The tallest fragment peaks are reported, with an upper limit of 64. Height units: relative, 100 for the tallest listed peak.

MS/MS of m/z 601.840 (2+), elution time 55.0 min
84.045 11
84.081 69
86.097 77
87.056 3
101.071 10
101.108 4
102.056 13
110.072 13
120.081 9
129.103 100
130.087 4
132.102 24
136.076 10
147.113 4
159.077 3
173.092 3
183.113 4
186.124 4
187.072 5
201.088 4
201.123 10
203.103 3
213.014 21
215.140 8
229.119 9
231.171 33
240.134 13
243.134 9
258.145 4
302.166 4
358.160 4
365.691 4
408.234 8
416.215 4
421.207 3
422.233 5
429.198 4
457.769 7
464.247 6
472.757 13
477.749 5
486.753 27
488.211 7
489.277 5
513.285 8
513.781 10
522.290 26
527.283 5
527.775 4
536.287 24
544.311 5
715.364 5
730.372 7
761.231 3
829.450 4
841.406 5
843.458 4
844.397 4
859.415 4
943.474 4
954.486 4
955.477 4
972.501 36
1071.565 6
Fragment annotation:
132.102,y1
231.171,y2
258.145,b2
416.215,b4
544.311,b5
730.372,b7
365.691,b7^2
843.458,b8
422.233,b8^2
972.501,b9
486.753,b9^2
1071.565,b10
536.287,b10^2
240.134,b2-H2O
527.283,b5-NH3
954.486,b9-H2O
955.477,b9-NH3
477.749,b9-H2O^2
527.775,b10-NH3^2
101.108,a1
358.160,internal DLE
429.198,internal ADLE
84.045,immonium E-H2O
84.081,immonium K-NH3
86.097,immonium L/I
102.056,immonium E
Sequence: KEGTKADLEVL, probability 99%
Molecular formula: C52H91N13O19
Intensity explained: 52%
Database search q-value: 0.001
Source protein: Inositol 1,4,5-trisphosphate-gated calcium channel ITPR2 (ITPR2, Q14571)
Neutral mass: 1201.665 Da

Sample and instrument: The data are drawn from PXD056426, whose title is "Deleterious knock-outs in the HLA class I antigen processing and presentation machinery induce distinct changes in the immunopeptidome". Organism(s): Homo sapiens. The sample: strain: HAP1; material: cultured cells; extract: HLA class I immunopeptides (W6/32 immunoprecipitation). The samples were not digested with a protease. Instrument: Q Exactive HF; fragmentation: HCD.